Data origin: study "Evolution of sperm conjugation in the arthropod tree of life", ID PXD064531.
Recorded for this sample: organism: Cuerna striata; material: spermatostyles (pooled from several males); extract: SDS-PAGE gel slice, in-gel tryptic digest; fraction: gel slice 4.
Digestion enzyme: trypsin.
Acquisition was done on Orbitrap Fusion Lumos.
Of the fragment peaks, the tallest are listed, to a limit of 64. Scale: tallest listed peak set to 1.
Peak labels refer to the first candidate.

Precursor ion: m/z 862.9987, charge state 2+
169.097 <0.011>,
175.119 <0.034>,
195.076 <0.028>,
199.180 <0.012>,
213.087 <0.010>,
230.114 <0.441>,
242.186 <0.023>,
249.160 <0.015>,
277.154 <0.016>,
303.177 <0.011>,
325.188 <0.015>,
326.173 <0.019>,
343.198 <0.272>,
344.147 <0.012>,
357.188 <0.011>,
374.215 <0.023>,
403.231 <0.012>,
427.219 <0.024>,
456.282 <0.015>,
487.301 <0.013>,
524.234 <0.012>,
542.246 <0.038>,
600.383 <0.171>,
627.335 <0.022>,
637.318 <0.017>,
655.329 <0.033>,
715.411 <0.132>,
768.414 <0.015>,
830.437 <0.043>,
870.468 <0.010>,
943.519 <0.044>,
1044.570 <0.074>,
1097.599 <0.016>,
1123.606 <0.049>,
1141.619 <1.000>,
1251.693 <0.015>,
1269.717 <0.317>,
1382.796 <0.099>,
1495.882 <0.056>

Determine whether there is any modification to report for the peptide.
No, none to report.

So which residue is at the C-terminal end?
Arginine, i.e. R.

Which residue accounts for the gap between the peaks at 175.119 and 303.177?
The residue mass of glutamine (Q) is 128.059, which matches the gap of 128.058.

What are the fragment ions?
175.119: y1 +R; 303.177: y2 +Q; 374.215: y3 +A; 487.301: y4 +I; 600.383: y5 +L; 715.411: y6 +D; 830.437: y7 +D; 943.519: y8 +L; 1044.570: y9 +T; 1141.619: y10 +P; 1269.717: y11 +K; 1382.796: y12 +I; 1495.882: y13 +L; 230.114: b2 +TQ; 343.198: b3 +L; 456.282: b4 +I; 357.188: y3-NH3; 1123.606: y10-H2O; 213.087: b2-NH3; 325.188: b3-H2O; 326.173: b3-NH3; 242.186: internal-IK; 344.147: internal-LDD; 427.219: internal-PTLD; 542.246: internal-PTLDD; 655.329: internal-PTLDDL

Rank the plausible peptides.
TQLIKPTLDDLIAQR
Match confidence: very strong, 99%

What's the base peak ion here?
The peak at m/z 1141.619 comes from y10, that is, the last 10 residues (PTLDDLIAQR), charge 1+.

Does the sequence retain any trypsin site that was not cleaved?
Zero missed sites.

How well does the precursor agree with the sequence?
We calculate m/z 862.9989, so the error is -0.2 ppm.

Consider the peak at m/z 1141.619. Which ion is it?
m/z 1141.619 = y10; the last 10 residues (PTLDDLIAQR), charge 1+.